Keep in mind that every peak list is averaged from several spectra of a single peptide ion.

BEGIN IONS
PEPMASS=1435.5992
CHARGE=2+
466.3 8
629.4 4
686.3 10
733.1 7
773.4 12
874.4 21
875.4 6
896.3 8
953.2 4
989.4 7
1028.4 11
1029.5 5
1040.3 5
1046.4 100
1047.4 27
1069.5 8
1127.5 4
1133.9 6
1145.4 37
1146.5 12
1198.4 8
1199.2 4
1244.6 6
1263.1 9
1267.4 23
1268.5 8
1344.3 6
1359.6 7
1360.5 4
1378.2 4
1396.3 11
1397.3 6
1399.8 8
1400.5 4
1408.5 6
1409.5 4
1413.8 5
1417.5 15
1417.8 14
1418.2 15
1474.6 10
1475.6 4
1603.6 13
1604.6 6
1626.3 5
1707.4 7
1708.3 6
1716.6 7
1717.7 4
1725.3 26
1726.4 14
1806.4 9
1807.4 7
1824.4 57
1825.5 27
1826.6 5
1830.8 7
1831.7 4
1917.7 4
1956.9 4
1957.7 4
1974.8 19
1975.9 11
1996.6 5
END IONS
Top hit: Q[-17.0265]AYEEEYGSNLEDDVVGDTSGYYQR (confident)
Modified residues: cyclisation to pyroglutamate on Q1; Calculated monoisotopic mass: 2869.1839 Da; Matched intensity: 64%; Cleavages seen: 20 of 24; From protein: Annexin A5 (Anxa5, P14668); Order taken from the database: Q1-Y3, Y23-R25
Matched peaks:
466.3  y(3)
629.4  y(4)
686.3  y(5)
733.1  b(6)
773.4  y(6)
874.4  y(7)
875.4  y(7)+i
896.3  b(7)
953.2  b(8)
989.4  y(8)
1028.4  y(9)-H2O
1029.5  y(9)-H2O+i
1040.3  b(9)
1046.4  y(9)
1047.4  y(9)+i
1069.5  y(19)^2
1127.5  y(10)-H2O
1133.9  y(20)^2
1145.4  y(10)
1146.5  y(10)+i
1198.4  y(21)^2
1244.6  y(11)
1263.1  y(22)^2
1267.4  b(11)
1268.5  b(11)+i
1359.6  y(12)
1360.5  y(12)+i
1474.6  y(13)
1475.6  y(13)+i
1603.6  y(14)
1604.6  y(14)+i
1716.6  y(15)
1717.7  y(15)+i
1830.8  y(16)
1831.7  y(16)+i
1917.7  y(17)
1956.9  y(18)-H2O
1974.8  y(18)
1975.9  y(18)+i
1996.6  b(18)

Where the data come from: The sample was obtained from Rattus norvegicus. Ions fragmented via CID. The fragment scans are low resolution (about ±0.5 m/z).